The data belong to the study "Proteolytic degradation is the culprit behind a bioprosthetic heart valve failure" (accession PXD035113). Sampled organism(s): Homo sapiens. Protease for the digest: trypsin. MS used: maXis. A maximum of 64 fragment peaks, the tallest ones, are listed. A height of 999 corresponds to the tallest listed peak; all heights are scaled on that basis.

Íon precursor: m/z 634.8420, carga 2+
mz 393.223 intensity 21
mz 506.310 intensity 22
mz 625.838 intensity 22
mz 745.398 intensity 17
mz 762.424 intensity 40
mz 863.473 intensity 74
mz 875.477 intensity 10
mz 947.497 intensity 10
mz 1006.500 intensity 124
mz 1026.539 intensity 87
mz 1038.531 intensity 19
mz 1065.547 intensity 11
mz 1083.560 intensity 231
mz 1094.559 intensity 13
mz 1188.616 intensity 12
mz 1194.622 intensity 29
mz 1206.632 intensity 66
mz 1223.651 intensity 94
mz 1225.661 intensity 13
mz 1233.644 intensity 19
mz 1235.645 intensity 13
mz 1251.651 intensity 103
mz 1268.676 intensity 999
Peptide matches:
  [+57.0215]-KGYTQQLAFR (65%)
  K[+57.0215]GYTQQLAFR (25%)
Localization is not certain.
Interpreted peaks under the best match:
ion	m/z
y3	393.22
y4	506.31
p-H2O(2+)	625.84
y6-NH3	745.40
y6	762.42
y7	863.47
b8	947.50
y8	1026.54
y9-H2O	1065.55
y9	1083.56
b9	1094.56
p	1268.68